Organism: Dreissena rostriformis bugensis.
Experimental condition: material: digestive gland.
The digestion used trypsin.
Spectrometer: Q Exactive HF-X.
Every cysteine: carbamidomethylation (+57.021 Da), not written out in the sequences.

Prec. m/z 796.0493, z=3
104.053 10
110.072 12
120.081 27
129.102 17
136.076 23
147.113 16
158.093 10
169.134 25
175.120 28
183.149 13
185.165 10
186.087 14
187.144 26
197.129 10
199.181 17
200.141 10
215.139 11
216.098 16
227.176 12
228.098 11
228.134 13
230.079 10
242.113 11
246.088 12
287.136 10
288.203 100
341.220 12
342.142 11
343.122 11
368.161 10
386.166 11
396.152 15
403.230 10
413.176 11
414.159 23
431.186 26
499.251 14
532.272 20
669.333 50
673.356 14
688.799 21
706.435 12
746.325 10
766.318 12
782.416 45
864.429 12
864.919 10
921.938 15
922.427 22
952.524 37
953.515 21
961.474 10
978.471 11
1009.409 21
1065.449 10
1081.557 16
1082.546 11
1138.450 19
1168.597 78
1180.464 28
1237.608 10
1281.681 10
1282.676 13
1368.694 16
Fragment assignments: 175.120 [y(1)], 288.203 [y(2)], 403.230 [y(3)], 532.272 [y(4)], 669.333 [y(5)], 782.416 [y(6)], 952.524 [y(8)], 1081.557 [y(9)], 1168.597 [y(10)], 1281.681 [y(11)], 1368.694 [y(12)], 864.429 [y(15)++], 921.938 [y(16)++], 978.471 [y(17)++], 431.186 [b(5)], 158.093 [y(1)-NH3], 228.098 [b(3)-H2O], 342.142 [b(4)-H2O], 343.122 [b(4)-NH3], 413.176 [b(5)-H2O], 414.159 [b(5)-NH3], 186.087 [int(NA)], 199.181 [int(II-CO)], 216.098 [int(TN)], 227.176 [int(II)], 230.079 [int(DN)], 287.136 [int(TNA)], 104.053 [immonium M], 110.072 [immonium H], 1282.676 [y(11) isotope]
Matches:
1. SGTNALDNMNSISEGIIHEDLR, probability 99%
PTMs: none
Elemental formula: C97H160N30O38S
Precursor mass error: +1.3 ppm
Explained intensity: 56%
Bonds covered: 14 of 21
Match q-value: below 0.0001
Protein: Nucleolar protein 56 (DPMN_168281, A0A9D4IVS5)